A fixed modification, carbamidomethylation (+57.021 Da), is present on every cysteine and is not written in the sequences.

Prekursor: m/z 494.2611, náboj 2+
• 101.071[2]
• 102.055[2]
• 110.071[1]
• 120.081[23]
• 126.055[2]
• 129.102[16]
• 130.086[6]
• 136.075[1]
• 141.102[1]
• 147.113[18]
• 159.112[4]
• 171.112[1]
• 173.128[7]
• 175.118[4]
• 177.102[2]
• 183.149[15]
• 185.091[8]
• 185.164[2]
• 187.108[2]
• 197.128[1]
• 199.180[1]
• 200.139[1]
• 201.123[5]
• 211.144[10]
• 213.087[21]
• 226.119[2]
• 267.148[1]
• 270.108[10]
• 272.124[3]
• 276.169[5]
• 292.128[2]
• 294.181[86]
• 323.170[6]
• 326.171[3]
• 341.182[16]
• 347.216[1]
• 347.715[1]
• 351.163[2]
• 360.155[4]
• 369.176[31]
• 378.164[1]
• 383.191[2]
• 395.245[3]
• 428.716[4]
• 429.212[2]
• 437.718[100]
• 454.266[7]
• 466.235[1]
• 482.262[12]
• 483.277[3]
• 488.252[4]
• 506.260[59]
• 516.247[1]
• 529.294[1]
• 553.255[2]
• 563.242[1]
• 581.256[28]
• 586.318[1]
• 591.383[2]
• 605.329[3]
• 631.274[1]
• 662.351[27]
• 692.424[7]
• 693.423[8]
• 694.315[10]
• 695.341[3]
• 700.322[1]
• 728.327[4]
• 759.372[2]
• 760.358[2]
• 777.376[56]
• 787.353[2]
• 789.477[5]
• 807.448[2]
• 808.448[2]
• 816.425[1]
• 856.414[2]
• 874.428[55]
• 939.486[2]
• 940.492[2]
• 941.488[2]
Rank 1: IPDGVPDFK
Conf.: confident, 99%
Modifications: none; Molecular formula: C46H70N10O14; Calculated mass: 986.5073 Da; Precursor mass error: +0.4 ppm; Share of listed intensity explained: 81%; Precursor neutral mass: 986.508 Da; Specificity: one end was not made by the enzyme; Residues the ladder does not order: P6-D7
Ions assigned: 120.081 [F immonium], 129.102 [y1-H2O], 130.086 [y1-NH3], 147.113 [y1], 183.149 [a2], 185.091 [internal-PD-CO], 197.128 [internal-VP], 211.144 [b2], 213.087 [internal-PD], 270.108 [internal-PDG], 272.124 [internal-DGV], 276.169 [y2-H2O], 294.181 [y2], 326.171 [b3], 360.155 [internal-PDF], 369.176 [internal-PDGV], 383.191 [b4], 428.716 [y8-H2O 2+], 437.718 [y8 2+], 454.266 [a5], 482.262 [b5], 488.252 [y4-H2O], 506.260 [y4], 581.256 [internal-PDGVPD], 605.329 [y5], 662.351 [y6], 759.372 [y7-H2O], 777.376 [y7], 856.414 [y8-H2O], 874.428 [y8]

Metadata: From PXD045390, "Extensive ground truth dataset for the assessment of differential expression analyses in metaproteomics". Proteins were cut into peptides with trypsin. Spectra from Orbitrap Exploris 480, fragmentation method HCD.